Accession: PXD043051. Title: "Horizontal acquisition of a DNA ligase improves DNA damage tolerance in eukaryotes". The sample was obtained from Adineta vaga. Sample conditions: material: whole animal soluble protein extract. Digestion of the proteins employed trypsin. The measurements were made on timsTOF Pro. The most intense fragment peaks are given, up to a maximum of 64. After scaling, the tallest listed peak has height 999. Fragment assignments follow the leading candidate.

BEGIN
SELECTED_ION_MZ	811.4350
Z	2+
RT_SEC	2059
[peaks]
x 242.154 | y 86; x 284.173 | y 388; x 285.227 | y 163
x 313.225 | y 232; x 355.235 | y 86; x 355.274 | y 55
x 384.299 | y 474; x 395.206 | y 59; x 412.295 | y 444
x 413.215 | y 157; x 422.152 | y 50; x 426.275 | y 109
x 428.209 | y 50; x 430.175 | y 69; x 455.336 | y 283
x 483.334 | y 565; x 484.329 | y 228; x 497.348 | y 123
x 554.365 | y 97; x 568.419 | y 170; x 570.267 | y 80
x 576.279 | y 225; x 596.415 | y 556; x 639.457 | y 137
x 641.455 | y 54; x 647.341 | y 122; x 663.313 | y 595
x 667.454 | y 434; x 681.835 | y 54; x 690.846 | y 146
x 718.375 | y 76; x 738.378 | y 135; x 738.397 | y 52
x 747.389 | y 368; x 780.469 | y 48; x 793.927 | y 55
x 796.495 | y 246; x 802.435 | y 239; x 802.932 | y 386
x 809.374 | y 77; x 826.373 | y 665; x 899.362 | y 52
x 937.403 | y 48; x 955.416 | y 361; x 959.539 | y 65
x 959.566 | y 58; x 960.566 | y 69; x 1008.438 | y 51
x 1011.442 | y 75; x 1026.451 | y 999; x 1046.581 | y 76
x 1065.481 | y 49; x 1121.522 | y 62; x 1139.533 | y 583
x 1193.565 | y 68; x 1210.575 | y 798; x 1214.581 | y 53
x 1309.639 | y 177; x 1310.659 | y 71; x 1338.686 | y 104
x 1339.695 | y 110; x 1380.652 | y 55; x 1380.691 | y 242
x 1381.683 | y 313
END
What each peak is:
- y2 +HK, 284.173
- y3 +E, 413.215
- y4 +Y, 576.279
- y5 +S, 663.313
- y6 +Y, 826.373
- y7 +E, 955.416
- y8 +A, 1026.451
- y9 +L, 1139.533
- y9++, 570.267
- y10 +A, 1210.575
- y11 +V, 1309.639
- y12 +A, 1380.691
- y12++, 690.846
- y13++ +I, 747.389
- b3 +KIA, 313.225
- b4 +V, 412.295
- b5 +A, 483.334
- b6 +L, 596.415
- b7 +A, 667.454
- b8 +E, 796.495
- b9 +Y, 959.566
- b10 +S, 1046.581
- b12 +YE, 1338.686
- b13++ +H, 738.378
- y3-H2O, 395.206
- y7-H2O, 937.403
- y8-H2O, 1008.438
- y9-H2O, 1121.522
- y10-NH3, 1193.565
- y12-H2O++, 681.835
- a3, 285.227
- a4, 384.299
- a5, 455.336
- a6, 568.419
- a7, 639.457
- precursor-H2O++, 802.435
- precursor-NH3++, 802.932
- internal-IAVA, 355.235
- internal-YEH, 430.175
- b9 isotope, 960.566
- b12 isotope, 1339.695
- y12 isotope, 1381.683
Interpretation: KIAVALAEYSYEHK [very high, 99%]
Formula: C75H116N18O22 | Error: +2.6 ppm | Intensity explained: 87% | Neutral mass: 1620.855 Da